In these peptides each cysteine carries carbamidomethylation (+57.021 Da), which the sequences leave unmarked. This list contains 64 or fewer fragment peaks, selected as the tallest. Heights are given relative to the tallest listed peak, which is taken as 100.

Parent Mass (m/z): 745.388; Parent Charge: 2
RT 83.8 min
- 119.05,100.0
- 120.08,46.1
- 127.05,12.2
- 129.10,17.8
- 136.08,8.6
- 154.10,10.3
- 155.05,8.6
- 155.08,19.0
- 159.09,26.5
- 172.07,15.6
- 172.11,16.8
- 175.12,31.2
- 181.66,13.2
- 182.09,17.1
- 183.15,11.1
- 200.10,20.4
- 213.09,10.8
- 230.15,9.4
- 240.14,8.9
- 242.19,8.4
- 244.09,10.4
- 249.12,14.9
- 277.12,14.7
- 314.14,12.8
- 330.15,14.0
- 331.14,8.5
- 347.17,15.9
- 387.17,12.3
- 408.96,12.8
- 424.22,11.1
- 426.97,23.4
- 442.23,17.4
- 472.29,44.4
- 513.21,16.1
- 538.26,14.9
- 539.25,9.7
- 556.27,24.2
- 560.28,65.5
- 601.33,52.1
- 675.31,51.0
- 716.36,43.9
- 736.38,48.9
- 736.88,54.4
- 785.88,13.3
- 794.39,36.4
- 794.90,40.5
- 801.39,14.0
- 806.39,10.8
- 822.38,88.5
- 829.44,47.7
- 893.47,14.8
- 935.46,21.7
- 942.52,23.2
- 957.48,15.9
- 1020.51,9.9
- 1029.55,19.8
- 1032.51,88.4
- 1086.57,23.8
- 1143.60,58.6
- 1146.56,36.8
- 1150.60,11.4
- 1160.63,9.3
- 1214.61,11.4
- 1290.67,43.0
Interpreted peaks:
175.12  y1
472.29  y4
601.33  y5
716.36  y6
829.44  y7
942.52  y8
1029.55  y9
1086.57  y10
1143.60  y11
1290.67  y12
200.10  b2
347.17  b3
182.09  b2-H2O
330.15  b3-NH3
387.17  b4-NH3
172.11  a2
736.38  p-H2O^2+
120.08  immonium F
736.88  p-H2O^2+ isotope
Best hit: QAFGGSLLDEPTVR, 99%
Modified residues: none; Calculated monoisotopic mass: 1488.7573 Da; Backbone bonds with an ion: 10 of 13; Protein's organism: Mycobacterium tuberculosis; Precursor neutral mass: 1488.761 Da; Residues whose order the peaks leave open: Q1-A2, P11-V13
Probable co-eluting peptide: GNSDSWPDTKNPLFDGAQER, 3+, precursor 745.34. Ions: b2 172.07, y5 560.28, y6 675.31, y7 822.38, y8 935.46, y9 1032.51, y10 1146.56

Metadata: The sample originates from Mycobacterium tuberculosis H37Rv. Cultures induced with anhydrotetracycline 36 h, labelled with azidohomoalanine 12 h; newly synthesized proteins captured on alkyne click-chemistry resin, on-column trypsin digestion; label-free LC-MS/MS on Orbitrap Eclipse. The peptides result from digestion with trypsin. Source instrument: Orbitrap Eclipse.